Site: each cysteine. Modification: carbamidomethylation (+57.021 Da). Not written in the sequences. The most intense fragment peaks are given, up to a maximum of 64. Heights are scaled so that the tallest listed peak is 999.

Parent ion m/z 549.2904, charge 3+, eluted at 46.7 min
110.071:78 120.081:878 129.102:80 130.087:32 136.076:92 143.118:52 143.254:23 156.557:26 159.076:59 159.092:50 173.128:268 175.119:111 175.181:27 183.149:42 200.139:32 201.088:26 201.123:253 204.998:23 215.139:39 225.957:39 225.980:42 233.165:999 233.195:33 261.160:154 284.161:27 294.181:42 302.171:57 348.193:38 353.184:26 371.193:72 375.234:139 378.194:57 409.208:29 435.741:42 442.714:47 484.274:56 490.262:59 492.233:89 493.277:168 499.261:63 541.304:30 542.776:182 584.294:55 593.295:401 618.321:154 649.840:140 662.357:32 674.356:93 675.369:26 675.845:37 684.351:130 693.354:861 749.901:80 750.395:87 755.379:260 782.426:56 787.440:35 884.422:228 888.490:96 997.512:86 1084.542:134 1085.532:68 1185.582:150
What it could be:
#1 FISLTSLEHQDLSR - secure, 99%
Chemical formula: C72H116N20O24; Theoretical neutral mass: 1644.8471 Da; Share of listed intensity explained: 78%; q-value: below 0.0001; Precursor neutral mass: 1644.849 Da; Order not fixed by the main ion series: L12-S13
Explained peaks:
  110.071 immonium H
  120.081 immonium F
  173.128 int(IS-CO)
  175.119 y1
  201.123 int(IS)
  215.139 int(LT)
  233.165 a2
  261.160 b2
  284.161 int(SLT-H2O)
  302.171 int(SLT)
  348.193 b3
  375.234 y3
  378.194 y6 2+
  442.714 y7 2+
  490.262 y4
  499.261 y8 2+
  542.776 y9 2+
  584.294 y10-H2O 2+
  593.295 y10 2+
  618.321 y5
  649.840 y11 2+
  684.351 b12-NH3 2+
  693.354 y12 2+
  749.901 y13 2+
  755.379 y6
  884.422 y7
  997.512 y8
  1084.542 y9
  1185.582 y10

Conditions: The sample is from Scophthalmus maximus. Experimental condition: material: liver lipid droplets; time: 48 hours post-injection; treatment: PBS injection (control). Digestion enzyme: trypsin. Setup: Q Exactive HF, HCD.